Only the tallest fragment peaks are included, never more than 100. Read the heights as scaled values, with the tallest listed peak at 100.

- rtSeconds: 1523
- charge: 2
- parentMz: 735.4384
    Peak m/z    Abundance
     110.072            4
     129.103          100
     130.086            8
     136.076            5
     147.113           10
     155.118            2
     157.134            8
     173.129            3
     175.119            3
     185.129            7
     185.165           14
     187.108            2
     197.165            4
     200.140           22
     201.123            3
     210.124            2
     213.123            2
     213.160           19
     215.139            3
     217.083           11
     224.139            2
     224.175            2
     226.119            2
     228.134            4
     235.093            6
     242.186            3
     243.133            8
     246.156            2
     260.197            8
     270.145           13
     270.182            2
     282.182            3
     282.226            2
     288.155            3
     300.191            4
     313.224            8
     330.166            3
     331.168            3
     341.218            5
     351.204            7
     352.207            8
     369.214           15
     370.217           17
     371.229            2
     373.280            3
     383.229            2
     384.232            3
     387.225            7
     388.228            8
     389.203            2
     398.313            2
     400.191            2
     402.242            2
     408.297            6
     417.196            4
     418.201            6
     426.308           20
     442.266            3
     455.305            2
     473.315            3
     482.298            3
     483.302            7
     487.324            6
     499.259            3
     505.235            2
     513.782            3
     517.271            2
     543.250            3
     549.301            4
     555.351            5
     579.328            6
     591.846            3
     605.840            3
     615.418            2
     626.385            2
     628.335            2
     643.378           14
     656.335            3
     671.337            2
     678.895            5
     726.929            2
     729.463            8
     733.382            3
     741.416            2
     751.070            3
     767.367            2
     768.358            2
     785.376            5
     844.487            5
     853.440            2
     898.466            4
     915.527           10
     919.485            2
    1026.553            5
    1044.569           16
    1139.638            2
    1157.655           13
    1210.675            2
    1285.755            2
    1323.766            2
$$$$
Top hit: IAKLEADNKNLLK
Confidence in the match: 99%
Calculated monoisotopic mass: 1468.8613 Da; Precursor error: +0.6 ppm; Share of listed intensity explained: 51%; Bond coverage: 12 of 12; Neutral mass: 1468.862 Da; Order not shown by the fragments: none
Peaks accounted for: y1-H2O (129.103), y1-NH3 (130.086), y1 (147.113), a2 (157.134), b2 (185.129), y2-H2O (242.186), y2 (260.197), b3 (313.224), internal NLL (341.218), internal KLE (371.229), y3 (373.280), a4 (398.313), b4-H2O (408.297), b4 (426.308), internal AKLE (442.266), y4 (487.324), y9-H2O²⁺ (513.782), b10²⁺ (549.301), b5 (555.351), y10²⁺ (579.328), b11²⁺ (605.840), y5 (615.418), b6 (626.385), y11²⁺ (643.378), y12²⁺ (678.895), parent-NH3²⁺ (726.929), y6 (729.463), b7 (741.416), y7 (844.487), y8 (915.527), y9-H2O (1026.553), y9 (1044.569), y10-H2O (1139.638), y10 (1157.655), b11 (1210.675), y11 (1285.755), b12 (1323.766)

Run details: The sample comes from Macrostomum lignano. Sample details: strain: DV1. Digest: trypsin. These are HCD spectra acquired on Q Exactive.